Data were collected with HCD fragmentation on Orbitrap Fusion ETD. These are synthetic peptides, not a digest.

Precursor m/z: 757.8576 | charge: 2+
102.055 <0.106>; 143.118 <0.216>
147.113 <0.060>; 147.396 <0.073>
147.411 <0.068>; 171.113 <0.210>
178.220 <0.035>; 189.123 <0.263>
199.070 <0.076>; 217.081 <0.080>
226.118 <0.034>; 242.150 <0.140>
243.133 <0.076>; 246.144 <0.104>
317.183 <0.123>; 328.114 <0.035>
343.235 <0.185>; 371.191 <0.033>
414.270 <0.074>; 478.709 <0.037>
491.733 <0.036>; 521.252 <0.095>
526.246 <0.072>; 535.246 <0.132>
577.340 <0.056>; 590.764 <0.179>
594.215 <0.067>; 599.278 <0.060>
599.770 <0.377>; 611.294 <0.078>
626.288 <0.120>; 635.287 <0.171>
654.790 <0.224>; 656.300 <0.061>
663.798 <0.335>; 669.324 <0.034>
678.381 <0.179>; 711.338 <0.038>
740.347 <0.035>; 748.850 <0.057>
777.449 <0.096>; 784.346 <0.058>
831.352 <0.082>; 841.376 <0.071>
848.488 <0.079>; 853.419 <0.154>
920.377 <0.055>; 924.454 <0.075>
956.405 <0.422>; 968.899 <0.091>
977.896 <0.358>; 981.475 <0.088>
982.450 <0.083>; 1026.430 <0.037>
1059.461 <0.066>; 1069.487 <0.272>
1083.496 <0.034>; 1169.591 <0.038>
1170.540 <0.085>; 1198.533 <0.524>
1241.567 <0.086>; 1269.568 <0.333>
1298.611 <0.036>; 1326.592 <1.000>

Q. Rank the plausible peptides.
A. DTEGPRQGDLEAGLG (confidence 99%)

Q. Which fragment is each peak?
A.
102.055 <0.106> [imm. E]; 143.118 <0.216> [?]
147.113 <0.060> [?]; 147.396 <0.073> [?]
147.411 <0.068> [?]; 171.113 <0.210> [y2-H2O]
178.220 <0.035> [?]; 189.123 <0.263> [y2]
199.070 <0.076> [b2-H2O]; 217.081 <0.080> [b2]
226.118 <0.034> [?]; 242.150 <0.140> [internal AGL]
243.133 <0.076> [internal LE]; 246.144 <0.104> [y3]
317.183 <0.123> [y4]; 328.114 <0.035> [b3-H2O]
343.235 <0.185> [?]; 371.191 <0.033> [internal LEAG]
414.270 <0.074> [?]; 478.709 <0.037> [b9 2+]
491.733 <0.036> [?]; 521.252 <0.095> [?]
526.246 <0.072> [b10-H2O 2+]; 535.246 <0.132> [b10 2+]
577.340 <0.056> [?]; 590.764 <0.179> [b11-H2O 2+]
594.215 <0.067> [?]; 599.278 <0.060> [?]
599.770 <0.377> [b11 2+]; 611.294 <0.078> [?]
626.288 <0.120> [b12-H2O 2+]; 635.287 <0.171> [b12 2+]
654.790 <0.224> [b13-H2O 2+]; 656.300 <0.061> [b6]
663.798 <0.335> [b13 2+]; 669.324 <0.034> [?]
678.381 <0.179> [?]; 711.338 <0.038> [b14-H2O 2+]
740.347 <0.035> [?]; 748.850 <0.057> [p-H2O 2+]
777.449 <0.096> [?]; 784.346 <0.058> [?]
831.352 <0.082> [?]; 841.376 <0.071> [b8]
848.488 <0.079> [?]; 853.419 <0.154> [?]
920.377 <0.055> [?]; 924.454 <0.075> [?]
956.405 <0.422> [b9]; 968.899 <0.091> [?]
977.896 <0.358> [?]; 981.475 <0.088> [?]
982.450 <0.083> [?]; 1026.430 <0.037> [?]
1059.461 <0.066> [?]; 1069.487 <0.272> [b10]
1083.496 <0.034> [?]; 1169.591 <0.038> [y12]
1170.540 <0.085> [a11]; 1198.533 <0.524> [b11]
1241.567 <0.086> [a12]; 1269.568 <0.333> [b12]
1298.611 <0.036> [a13]; 1326.592 <1.000> [b13]

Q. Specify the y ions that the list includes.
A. y2, y3, y4 and y12.

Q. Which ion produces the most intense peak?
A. You are looking at b13 at m/z 1326.592, which corresponds to the first 13 residues (DTEGPRQGDLEAG), charge 1+.

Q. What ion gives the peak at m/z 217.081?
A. m/z 217.081 represents b2, namely the first 2 residues (DT), charge 1+.

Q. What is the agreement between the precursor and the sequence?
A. Calc. m/z 757.8577, error -0.1 ppm.